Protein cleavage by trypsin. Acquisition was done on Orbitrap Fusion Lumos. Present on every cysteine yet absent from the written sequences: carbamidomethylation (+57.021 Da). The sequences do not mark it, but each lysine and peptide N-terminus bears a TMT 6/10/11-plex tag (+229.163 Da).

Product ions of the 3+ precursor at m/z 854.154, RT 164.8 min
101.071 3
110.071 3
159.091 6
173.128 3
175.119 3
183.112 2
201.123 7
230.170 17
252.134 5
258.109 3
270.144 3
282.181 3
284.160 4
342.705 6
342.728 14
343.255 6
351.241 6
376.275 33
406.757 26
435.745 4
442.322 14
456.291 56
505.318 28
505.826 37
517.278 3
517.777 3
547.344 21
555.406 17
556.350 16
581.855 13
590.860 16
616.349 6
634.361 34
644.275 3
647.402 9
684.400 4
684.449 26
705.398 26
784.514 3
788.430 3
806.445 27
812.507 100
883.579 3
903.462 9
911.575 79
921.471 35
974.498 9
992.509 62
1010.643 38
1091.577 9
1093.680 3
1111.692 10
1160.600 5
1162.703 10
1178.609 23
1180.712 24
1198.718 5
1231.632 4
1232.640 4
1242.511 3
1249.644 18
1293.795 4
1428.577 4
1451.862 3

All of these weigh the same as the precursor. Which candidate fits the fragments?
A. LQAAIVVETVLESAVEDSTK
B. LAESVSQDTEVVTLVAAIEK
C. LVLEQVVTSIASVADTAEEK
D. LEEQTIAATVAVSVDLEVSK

Choice C, LVLEQVVTSIASVADTAEEK.

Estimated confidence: 99%
Assignments: 101.071: immonium Q | 173.128: int(VT-CO) | 183.112: int(VT-H2O) | 201.123: int(VT) | 230.170: intact tag | 258.109: int(EQ) | 343.255: b(1) | 376.275: y(1) | 442.322: b(2) | 505.318: y(2) | 555.406: b(3) | 616.349: y(3)-H2O | 634.361: y(3) | 684.449: b(4) | 705.398: y(4) | 784.514: a(5) | 788.430: y(5)-H2O | 806.445: y(5) | 812.507: b(5) | 883.579: a(6) | 903.462: y(6)-H2O | 911.575: b(6) | 921.471: y(6) | 974.498: y(7)-H2O | 992.509: y(7) | 1010.643: b(7) | 1091.577: y(8) | 1093.680: b(8)-H2O | 1111.692: b(8) | 1160.600: y(9)-H2O | 1178.609: y(9) | 1180.712: b(9)-H2O | 1198.718: b(9) | 1231.632: y(10)-H2O | 1232.640: y(10)-H2O 13C | 1249.644: y(10) | 1293.795: b(10)-H2O | 1451.862: b(12)-H2O